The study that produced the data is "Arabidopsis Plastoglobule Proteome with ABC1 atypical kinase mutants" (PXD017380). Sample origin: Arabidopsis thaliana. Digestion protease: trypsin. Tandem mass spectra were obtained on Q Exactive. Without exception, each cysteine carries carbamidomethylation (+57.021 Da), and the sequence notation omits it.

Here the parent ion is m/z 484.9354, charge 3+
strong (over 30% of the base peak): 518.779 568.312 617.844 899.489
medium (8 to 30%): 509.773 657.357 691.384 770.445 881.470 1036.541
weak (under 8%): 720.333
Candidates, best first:
  AFVVHELKD(-18.01)DLGK [possible, 45%]
  AFVVHELKDD(-18.01)LGK [possible, 45%]
  something unlisted [unlikely, 10%]
These differ only in where the modification sits.
Fragment annotation (first sequence): y9-H2O++ at 509.773 | y9++ at 518.779 | y10++ at 568.312 | y11++ at 617.844 | y6 at 657.357 | y12++ at 691.384 | y7 at 770.445 | y8-H2O at 881.470 | y8 at 899.489 | y9 at 1036.541